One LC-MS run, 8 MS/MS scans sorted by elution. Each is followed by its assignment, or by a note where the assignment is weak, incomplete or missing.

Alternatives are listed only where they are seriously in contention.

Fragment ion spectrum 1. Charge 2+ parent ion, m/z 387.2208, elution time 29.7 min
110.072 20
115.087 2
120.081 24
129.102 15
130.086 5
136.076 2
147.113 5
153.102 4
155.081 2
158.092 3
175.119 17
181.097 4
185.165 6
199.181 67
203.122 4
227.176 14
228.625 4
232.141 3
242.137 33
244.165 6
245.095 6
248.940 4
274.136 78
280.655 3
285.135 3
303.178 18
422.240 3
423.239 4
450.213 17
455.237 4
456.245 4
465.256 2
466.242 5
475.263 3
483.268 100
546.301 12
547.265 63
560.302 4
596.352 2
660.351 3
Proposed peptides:
1) ILPM[Oxidation]AGR | 99%
Protein: RNA polymerase-associated protein LEO1 (LEO1, Q8WVC0)
Identified fragments:
175.119  y1 +R
232.141  y2 +G
303.178  y3 +A
450.213  y4 +M[Oxidation]
547.265  y5 +P
274.136  y5²⁺
660.351  y6 +L
227.176  b2 +IL
158.092  y1-NH3
483.268  y5-CH4SO
242.137  y5-CH4SO²⁺
596.352  y6-CH4SO
199.181  a2
245.095  int. PM[Oxidation]

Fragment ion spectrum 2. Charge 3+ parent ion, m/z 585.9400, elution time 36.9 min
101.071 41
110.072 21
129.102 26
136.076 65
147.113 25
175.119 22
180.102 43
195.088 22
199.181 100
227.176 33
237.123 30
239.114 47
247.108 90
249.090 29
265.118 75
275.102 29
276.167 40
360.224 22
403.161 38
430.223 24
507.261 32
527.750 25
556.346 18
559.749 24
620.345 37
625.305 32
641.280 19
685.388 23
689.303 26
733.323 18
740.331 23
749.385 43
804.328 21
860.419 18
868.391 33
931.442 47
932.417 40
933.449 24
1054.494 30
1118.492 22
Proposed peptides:
1) ILM[Oxidation]TYSVQDHM[Oxidation]ETR | 99%
Protein: Tyrosine-protein kinase BAZ1B (BAZ1B, Q9UIG0)
Identified fragments:
175.119  y1 +R
276.167  y2 +T
689.303  y5 +HM[Oxidation]E
804.328  y6 +D
1118.492  y9 +SVQ
559.749  y9²⁺
641.280  y10²⁺ +Y
227.176  b2 +IL
625.305  y5-CH4SO
740.331  y6-CH4SO
868.391  y7-CH4SO
1054.494  y9-CH4SO
527.750  y9-CH4SO²⁺
199.181  a2
101.071  imm(Q)
110.072  imm(H)
136.076  imm(Y)
Probable co-eluting peptide: EYQELM[Oxidation]NVK, charge 2, m/z 585.28; its peaks: y1 147.113, y3 360.224, y4 507.261, y5 620.345, y6 749.385

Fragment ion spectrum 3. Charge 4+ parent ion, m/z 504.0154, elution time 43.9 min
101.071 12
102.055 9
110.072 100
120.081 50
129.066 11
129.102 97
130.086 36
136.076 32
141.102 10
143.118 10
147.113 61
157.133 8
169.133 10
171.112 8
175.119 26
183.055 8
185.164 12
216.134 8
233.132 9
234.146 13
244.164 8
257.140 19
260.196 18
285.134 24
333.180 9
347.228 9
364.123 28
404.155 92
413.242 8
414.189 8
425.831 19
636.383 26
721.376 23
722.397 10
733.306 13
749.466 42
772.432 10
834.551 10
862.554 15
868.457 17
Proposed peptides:
1) M[Oxidation]ISKPADSQDVHELVLSK | 60%
Identified fragments:
147.113  y1 +K
234.146  y2 +S
347.228  y3 +L
413.242  y7²⁺
129.102  y1-H2O
130.086  y1-NH3
216.134  y2-H2O
868.457  y16-NH3²⁺
233.132  a2
101.071  imm(Q)
102.055  imm(E)
110.072  imm(H)

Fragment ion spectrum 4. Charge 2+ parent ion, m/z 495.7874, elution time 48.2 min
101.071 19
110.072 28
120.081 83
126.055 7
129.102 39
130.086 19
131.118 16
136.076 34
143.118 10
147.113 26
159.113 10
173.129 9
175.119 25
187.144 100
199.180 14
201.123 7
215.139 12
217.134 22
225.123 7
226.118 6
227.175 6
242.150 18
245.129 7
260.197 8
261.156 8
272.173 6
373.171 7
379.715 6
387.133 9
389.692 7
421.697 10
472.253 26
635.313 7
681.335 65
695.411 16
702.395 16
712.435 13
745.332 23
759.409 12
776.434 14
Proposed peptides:
1) TLQQM[Oxidation]LLK | 85%
Protein: Inositol 1,4,5-trisphosphate-gated calcium channel ITPR3 (ITPR3, Q14573)
Identified fragments:
147.113  y1 +K
260.197  y2 +L
776.434  y6
215.139  b2 +TL
129.102  y1-H2O
130.086  y1-NH3
712.435  y6-CH4SO
759.409  y6-NH3
187.144  a2
101.071  imm(Q)

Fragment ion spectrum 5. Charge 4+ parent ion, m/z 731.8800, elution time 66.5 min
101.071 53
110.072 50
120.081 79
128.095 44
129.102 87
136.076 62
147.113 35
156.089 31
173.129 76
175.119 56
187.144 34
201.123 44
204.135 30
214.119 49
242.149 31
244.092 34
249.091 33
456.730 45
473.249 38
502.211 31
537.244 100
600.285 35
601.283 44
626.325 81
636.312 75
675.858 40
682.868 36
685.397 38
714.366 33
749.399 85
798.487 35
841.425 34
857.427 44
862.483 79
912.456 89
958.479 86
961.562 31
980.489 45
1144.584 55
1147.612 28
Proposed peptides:
1) KQQNVDQAVATLQGEGLSVTGTVC[Carbamidomethyl]HVGK | 90%
Identified fragments:
147.113  y1 +K
204.135  y2 +G
600.285  y5 +C[Carbamidomethyl]HV
857.427  y8 +GTV
958.479  y9 +T
1144.584  y11 +SV
841.425  b7
912.456  b8 +A
456.730  b8²⁺
129.102  y1-H2O
120.081  b2-H2O²⁺
242.149  int. AVA
244.092  int. GEG
101.071  imm(Q)
110.072  imm(H)

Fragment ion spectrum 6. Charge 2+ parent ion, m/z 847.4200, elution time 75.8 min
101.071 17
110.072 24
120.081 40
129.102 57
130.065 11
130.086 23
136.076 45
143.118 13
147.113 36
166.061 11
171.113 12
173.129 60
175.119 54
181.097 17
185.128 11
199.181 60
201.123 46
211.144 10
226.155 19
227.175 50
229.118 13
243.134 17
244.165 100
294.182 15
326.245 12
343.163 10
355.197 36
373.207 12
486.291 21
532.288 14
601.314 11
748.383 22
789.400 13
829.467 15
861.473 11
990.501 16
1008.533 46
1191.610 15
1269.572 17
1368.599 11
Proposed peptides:
1) LLDNTM[Oxidation]EIFDIEPK | 99%
Protein: FERM, ARHGEF and pleckstrin domain-containing protein 2 (FARP2, O94887)
Identified fragments:
147.113  y1 +K
244.165  y2 +P
373.207  y3 +E
486.291  y4 +I
601.314  y5 +D
748.383  y6 +F
861.473  y7 +I
990.501  y8 +E
227.175  b2 +LL
129.102  y1-H2O
130.086  y1-NH3
226.155  y2-H2O
355.197  y3-H2O
199.181  a2
201.123  int. LD-CO
229.118  int. LD
243.134  int. EI
343.163  int. LDN
120.081  imm(F)

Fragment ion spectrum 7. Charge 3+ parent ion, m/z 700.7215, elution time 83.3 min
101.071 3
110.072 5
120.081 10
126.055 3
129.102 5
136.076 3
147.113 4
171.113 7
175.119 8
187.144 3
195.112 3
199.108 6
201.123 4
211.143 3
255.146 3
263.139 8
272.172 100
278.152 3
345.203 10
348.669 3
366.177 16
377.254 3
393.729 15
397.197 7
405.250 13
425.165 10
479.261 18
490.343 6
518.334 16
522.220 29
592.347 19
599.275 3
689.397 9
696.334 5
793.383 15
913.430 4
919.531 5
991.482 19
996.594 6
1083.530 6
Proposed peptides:
1) DLHILPPPLIPTPPPDDPR | 99%
Protein: Sorting nexin-15 (SNX15, Q9NRS6)
Identified fragments:
175.119  y1 +R
272.172  y2 +P
599.275  y5 +PDD
696.334  y6 +P
348.669  y6²⁺
793.383  y7 +P
397.197  y7²⁺
991.482  y9 +PT
366.177  b3 +DLH
479.261  b4 +I
592.347  b5 +L
689.397  b6 +P
345.203  b6²⁺
393.729  b7²⁺ +P
996.594  b9 +PL
255.146  y2-NH3
201.123  a2
171.113  int. PT-CO
195.112  int. PP
199.108  int. PT
211.143  int. LP
405.250  int. LPPP
425.165  int. PPDD
518.334  int. PPPLI
522.220  int. PPPDD
110.072  imm(H)

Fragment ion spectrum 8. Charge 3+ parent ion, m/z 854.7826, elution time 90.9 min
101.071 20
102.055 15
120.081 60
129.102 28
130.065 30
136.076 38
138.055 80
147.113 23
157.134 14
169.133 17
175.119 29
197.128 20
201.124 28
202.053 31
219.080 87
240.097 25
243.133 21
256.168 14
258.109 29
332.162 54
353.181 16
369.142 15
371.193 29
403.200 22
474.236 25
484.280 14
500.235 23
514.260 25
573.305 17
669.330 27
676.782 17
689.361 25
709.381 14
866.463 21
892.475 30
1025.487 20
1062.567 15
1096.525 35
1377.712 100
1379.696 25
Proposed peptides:
1) AM[Oxidation]LAAVLEQELPALAENLHQEQK | 90%
Protein: Mitogen-activated protein kinase kinase kinase 6 (MAP3K6, O95382)
Identified fragments:
147.113  y1 +K
669.330  y5
1025.487  y8 +ENL
1096.525  y9 +A
1377.712  y12 +PAL
689.361  y12²⁺
219.080  b2 +AM[Oxidation]
332.162  b3 +L
403.200  b4 +A
474.236  b5 +A
573.305  b6 +V
129.102  y1-H2O
514.260  y4-H2O
353.181  int. LEQ-H2O
371.193  int. LEQ
500.235  int. LEQE
101.071  imm(Q)
102.055  imm(E)

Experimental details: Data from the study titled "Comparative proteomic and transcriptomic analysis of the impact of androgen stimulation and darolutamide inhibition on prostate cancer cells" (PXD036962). Sample origin: Homo sapiens. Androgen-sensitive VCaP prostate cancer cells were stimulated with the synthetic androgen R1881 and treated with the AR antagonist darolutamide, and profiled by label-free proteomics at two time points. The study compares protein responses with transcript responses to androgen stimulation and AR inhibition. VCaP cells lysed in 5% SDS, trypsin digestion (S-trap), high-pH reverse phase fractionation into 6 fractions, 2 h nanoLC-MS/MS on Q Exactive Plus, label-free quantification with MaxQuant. Experimental condition: strain: VCaP; material: prostate cancer cell line. The enzyme used for digestion was trypsin. The instrument was Q Exactive Plus, and the fragmentation method was HCD.